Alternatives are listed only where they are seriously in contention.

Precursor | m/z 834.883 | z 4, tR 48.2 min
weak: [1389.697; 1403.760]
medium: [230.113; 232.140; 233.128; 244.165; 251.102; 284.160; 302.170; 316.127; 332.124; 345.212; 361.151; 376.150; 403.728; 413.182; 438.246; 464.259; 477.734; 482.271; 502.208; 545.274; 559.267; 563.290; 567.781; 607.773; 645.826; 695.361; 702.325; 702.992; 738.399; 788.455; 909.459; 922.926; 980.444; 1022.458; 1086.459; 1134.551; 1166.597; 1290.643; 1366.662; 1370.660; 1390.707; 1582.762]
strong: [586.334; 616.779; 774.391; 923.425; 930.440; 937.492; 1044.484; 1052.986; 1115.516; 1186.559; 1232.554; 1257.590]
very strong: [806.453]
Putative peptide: KTHAKDGESYDPYDFSEAETQMPQVHTPK - 0.99
Modified residues: none
Elemental formula: C145H214N38O51S
Intensity explained: 51%
Bonds covered: 12 of 28
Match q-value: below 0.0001
Protein: DNA replication licensing factor MCM3 (Mcm3, P25206)
Order not fixed by the main ion series: K1-A4, K5-S9, P12-Y13, D14-F15, S16-E19, T20-Q21, P23-V25, P28-K29
Fragment matches: 230.113 is internal-TQ, 233.128 is y4-NH3++, 244.165 is y2, 251.102 is internal-SY, 345.212 is y3, 361.151 is internal-TQM, 376.150 is internal-YDP, 403.728 is y7++, 438.246 is b4, 464.259 is y4-H2O, 477.734 is b9++, 482.271 is y4, 559.267 is b10++, 563.290 is internal-PQVHT, 607.773 is b11-H2O++, 616.779 is b11++, 702.325 is y18+++, 806.453 is y7, 922.926 is y16++, 923.425 is y16++ 13C, 937.492 is y8, 1052.986 is y18++, 1166.597 is y10, 1232.554 is b11, 1582.762 is y14

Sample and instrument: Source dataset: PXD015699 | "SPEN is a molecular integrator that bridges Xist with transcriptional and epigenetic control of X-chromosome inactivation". The sample comes from Mus musculus. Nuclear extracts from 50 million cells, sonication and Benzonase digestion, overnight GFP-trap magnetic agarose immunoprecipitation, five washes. Experimental condition: material: nuclear extract; extract: GFP-trap immunoprecipitate. Cleavage enzyme: trypsin. Acquisition details: instrument Q Exactive HF-X, fragmentation HCD.